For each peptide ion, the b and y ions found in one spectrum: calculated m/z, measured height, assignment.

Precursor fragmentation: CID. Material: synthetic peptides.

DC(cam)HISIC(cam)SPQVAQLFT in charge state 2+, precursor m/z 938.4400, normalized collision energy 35
267.134 1 y2
276.065 1 b2
380.218 2 y3
413.124 4 b3
487.197 1 b8++
508.277 5 y4
526.208 6 b4
579.314 4 y5
599.753 1 b10++
613.240 5 b5
649.287 4 b11++
678.382 2 y6
684.805 5 b12++
726.324 7 b6
748.835 16 b13++
805.377 54 b14++
878.911 100 b15++
880.927 4 y15++
886.355 17 b7
903.493 20 y8
973.387 17 b8
990.525 8 y9
1070.439 1 b9
1150.556 11 y10
1198.498 10 b10
1263.640 3 y11
1297.566 32 b11
1350.672 3 y12
1368.604 18 b12
1463.756 1 y13
1496.662 12 b13
1600.815 1 y14
1609.746 4 b14

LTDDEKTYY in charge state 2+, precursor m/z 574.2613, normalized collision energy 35
182.081 31 y1
215.139 29 b2
330.166 4 b3
345.145 16 y2
351.669 1 b6++
352.169 2 y5++
409.682 1 y6++
445.193 13 b4
446.192 6 y3
467.195 3 y7++
483.724 18 b8++
517.719 9 y8++
574.235 1 b5
574.287 1 y4
702.330 6 b6
703.330 17 y5
803.378 18 b7
818.357 16 y6
933.384 100 y7
966.441 89 b8
1034.431 15 y8

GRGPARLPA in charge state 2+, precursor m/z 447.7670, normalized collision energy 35
187.108 77 y2
214.130 19 b2
271.151 4 b3
298.175 63 b6++
300.192 12 y3
312.695 10 y6++
341.206 17 y7++
403.243 100 b8++
419.256 5 y8++
439.241 68 b5
456.293 5 y4
527.330 9 y5
595.342 6 b6
624.383 17 y6
681.404 65 y7
708.426 51 b7
805.479 3 b8

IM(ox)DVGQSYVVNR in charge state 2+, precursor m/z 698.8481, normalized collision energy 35
261.127 14 b2
289.162 15 y2
369.201 1 y6++
376.154 22 b3
388.230 31 y3
433.230 1 y7++
461.741 1 y8++
475.222 26 b4
487.299 26 y4
511.275 1 y9++
532.244 5 b5
568.788 1 y10++
642.306 17 y11++
650.362 18 y5
660.302 13 b6
737.394 40 y6
747.334 4 b7
865.453 15 y7
910.398 8 b8
922.474 100 y8
1009.466 14 b9
1021.543 16 y9
1108.534 10 b10
1136.569 47 y10
1222.577 3 b11
1283.605 1 y11

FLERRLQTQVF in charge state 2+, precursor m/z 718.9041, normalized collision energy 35
261.160 2 b2
265.155 2 y2
351.706 1 b5++
390.202 1 b3
393.213 1 y3
408.248 3 b6++
446.256 1 y7++
472.277 4 b7++
494.261 1 y4
522.801 11 b8++
524.307 100 y8++
546.303 5 b4
586.830 20 b9++
588.828 3 y9++
622.320 51 y5
636.365 14 b10++
645.370 69 y10++
702.405 6 b5
735.404 1 y6
815.489 2 b6
891.505 7 y7
943.547 1 b7
1044.595 1 b8
1047.606 1 y8
1172.653 1 b9
1176.648 1 y9
1271.722 1 b10
1289.732 1 y10

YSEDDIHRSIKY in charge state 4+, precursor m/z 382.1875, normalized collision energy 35
182.081 4 y1
212.134 1 y3++
222.803 1 y5+++
251.103 4 b2
255.650 1 y4++
268.489 2 y6+++
306.184 69 y7+++
310.176 1 y2
333.700 3 y5++
344.526 8 y8+++
368.497 2 b9+++
380.145 1 b3
382.868 1 y9+++
402.230 16 y6++
406.191 1 b10+++
423.260 1 y3
425.882 14 y10+++
448.890 11 b11+++
454.893 100 y11+++
458.772 17 y7++
495.172 2 b4
510.292 1 y4
516.285 2 y8++
552.241 1 b9++
573.799 24 y9++
608.783 1 b10++
610.199 9 b5
638.320 2 y10++
666.393 1 y5
681.836 1 y11++
723.283 1 b6
803.452 1 y6
860.342 1 b7
916.536 1 y7

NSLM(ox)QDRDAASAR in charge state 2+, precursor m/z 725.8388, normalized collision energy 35
246.156 2 y2
315.166 5 b3
333.188 3 y3
373.699 21 y7++
404.225 5 y4
431.198 2 b7++
431.212 2 y8++
462.202 2 b4
475.262 100 y5
495.242 3 y9++
524.230 1 b9++
559.748 1 b10++
568.759 1 y10++
590.260 15 b5
590.289 15 y6
603.264 2 b11++
625.301 7 y11++
638.783 1 b12++
668.817 3 y12++
705.287 19 b6
746.390 31 y7
861.388 3 b7
861.417 3 y8
976.415 61 b8
989.476 1 y9
1047.452 3 b9
1118.490 5 b10
1136.511 1 y10
1205.521 2 b11
1249.595 1 y11
1276.559 9 b12

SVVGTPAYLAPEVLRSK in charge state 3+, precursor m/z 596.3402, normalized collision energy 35
187.108 5 b2
234.145 1 y2
252.169 1 y4++
286.176 2 b3
343.198 1 b4
366.224 1 y6++
390.246 1 y3
414.751 1 y7++
444.245 1 b5
450.269 1 y8++
503.330 1 y4
506.811 1 y9++
541.298 1 b6
602.398 1 y5
612.335 1 b7
623.861 1 y11++
672.388 11 y12++
722.912 4 y13++
731.441 1 y6
751.422 19 y14++
775.398 1 b8
777.438 1 b15++
800.956 100 y15++
820.954 1 b16++
850.491 1 y16++
888.483 1 b9
899.531 1 y8
959.520 1 b10
1012.615 1 y9
1056.572 1 b11
1284.683 1 b13
1397.767 1 b14

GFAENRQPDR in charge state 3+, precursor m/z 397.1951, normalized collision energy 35
175.119 1 y1
194.103 1 y3++
205.097 10 b2
258.132 1 y4++
276.134 2 b3
290.146 1 y2
336.183 1 y5++
338.164 1 b6++
387.199 6 y3
393.204 1 y6++
402.193 1 b7++
405.177 1 b4
450.720 1 b8++
457.726 14 y7++
493.244 100 y8++
508.233 1 b9++
515.257 1 y4
519.220 1 b5
566.778 1 y9++
671.358 1 y5
675.321 1 b6
785.401 1 y6
803.379 1 b7